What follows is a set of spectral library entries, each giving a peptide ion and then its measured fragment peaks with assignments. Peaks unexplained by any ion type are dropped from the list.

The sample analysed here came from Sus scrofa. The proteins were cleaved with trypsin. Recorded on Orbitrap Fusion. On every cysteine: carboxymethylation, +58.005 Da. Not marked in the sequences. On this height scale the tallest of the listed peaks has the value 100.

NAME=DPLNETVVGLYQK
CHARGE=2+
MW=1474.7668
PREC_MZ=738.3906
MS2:
[1150.609]=100 (y10)
[907.524]=72 (y8)
[608.342]=67 (y5)
[707.410]=63 (y6)
[1036.567]=53 (y9)
[438.235]=38 (y3)
[213.087]=38 (b2)
[806.478]=36 (y7)
[326.172]=34 (b3)
[185.092]=31 (a2)
[440.215]=24 (b4)
[569.258]=24 (b5)
[1263.693]=20 (y11)
[729.880]=19 (prec-NH3++)
[1133.586]=16 (y10-NH3)
[308.161]=15 (b3-H2O)
[275.172]=13 (y2)
[258.145]=12 (y2-NH3)
[751.364]=12 (b7-H2O)
[769.374]=11 (b7)
[680.879]=11 (y12++)
[1018.557]=11 (y9-H2O)
[551.321]=11 (y4)
[670.306]=10 (b6)
[147.113]=10 (y1)
[868.442]=9 (b8)
[292.129]=9 (YQ internal)
[454.229]=9 (PLNE internal)
[423.188]=9 (b4-NH3)
[653.280]=8 (b6-NH3)
[552.233]=8 (b5-NH3)
[652.296]=7 (b6-H2O)
[752.352]=7 (b7-NH3)
[257.161]=7 (y2-H2O)
[244.093]=7 (NE internal)
Est. probability: 99%

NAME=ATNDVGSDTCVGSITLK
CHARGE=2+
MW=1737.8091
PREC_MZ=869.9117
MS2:
[1238.594]=100 (y12)
[402.162]=37 (b4)
[1181.573]=18 (y11)
[1337.663]=16 (y13)
[473.236]=16 (a5)
[618.382]=16 (y6)
[1094.539]=14 (y10)
[979.513]=13 (y9)
[501.231]=12 (b5)
[361.245]=12 (y3)
[483.219]=9 (b5-H2O)
[1220.583]=9 (y12-H2O)
[331.125]=9 (TND internal)
[878.463]=8 (y8)
[329.145]=8 (NDV internal)
[230.076]=7 (ND internal)
[717.452]=7 (y7)
[861.394]=7 (prec-NH3++)
[384.151]=7 (b4-H2O)
[1453.686]=6 (y14 iso1)
[484.208]=6 (b5-NH3)
[1452.689]=5 (y14)
[860.911]=4 (prec-H2O++)
[173.091]=4 (b2)
[561.359]=4 (y5)
[474.328]=4 (y4)
[269.124]=3 (b3-H2O)
[147.112]=3 (y1)
[645.284]=3 (b7)
Est. probability: 99%

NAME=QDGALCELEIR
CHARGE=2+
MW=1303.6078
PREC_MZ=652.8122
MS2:
[643.809]=100 (prec-H2O++)
[820.388]=95 (y6)
[933.475]=58 (y7)
[1061.528]=30 (y9)
[355.126]=29 (b4-NH3)
[288.203]=28 (y2)
[659.371]=24 (y5)
[175.119]=20 (y1)
[244.092]=15 (b2)
[999.407]=15 (b9-H2O)
[284.088]=13 (b3-NH3)
[1176.562]=12 (y10)
[227.067]=12 (b2-NH3)
[417.247]=11 (y3)
[530.329]=10 (y4)
[226.083]=10 (b2-H2O)
[242.150]=10 (GAL internal)
[1004.507]=9 (y8)
Est. probability: 99%

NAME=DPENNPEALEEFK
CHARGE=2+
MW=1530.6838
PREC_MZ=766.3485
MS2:
[962.491]=100 (y8)
[1190.581]=26 (y10)
[1076.537]=25 (y9)
[757.845]=24 (prec-NH3++)
[570.220]=21 (b5)
[185.093]=16 (a2)
[342.132]=14 (b3)
[665.354]=13 (y5)
[213.088]=12 (b2)
[129.103]=11 (y1-H2O)
[736.397]=11 (y6)
[294.183]=11 (y2)
[147.114]=10 (y1)
[552.270]=10 (y4)
[553.193]=10 (b5-NH3)
[456.175]=9 (b4)
[244.094]=9 (EN internal)
[1319.615]=7 (y11)
[847.428]=7 (y7-H2O)
[455.188]=6 (PENN internal)
[669.312]=6 (PEALEE internal)
Est. probability: 99%

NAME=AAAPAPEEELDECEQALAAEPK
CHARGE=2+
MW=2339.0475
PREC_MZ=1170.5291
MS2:
[1063.976]=100 (y19++)
[979.930]=94 (y17++)
[1099.494]=40 (y20++)
[1958.854]=29 (y17)
[244.165]=29 (y2)
[1361.588]=28 (y12)
[515.285]=21 (y5)
[1603.726]=15 (y14)
[382.210]=14 (b5)
[1117.516]=14 (y10)
[1246.564]=14 (y11)
[1474.669]=13 (y13)
[444.244]=12 (y4)
[311.172]=11 (b4)
[971.425]=11 (y17-NH3++)
[355.199]=10 (y3-H2O)
[699.409]=10 (y7)
[485.187]=9 (PEEE internal)
[169.097]=9 (AP internal)
[240.135]=8 (AAP internal)
[970.917]=8 (y17-H2O++)
[1054.968]=8 (y19-H2O++)
[653.277]=8 (PAPEEE internal)
Est. probability: 99%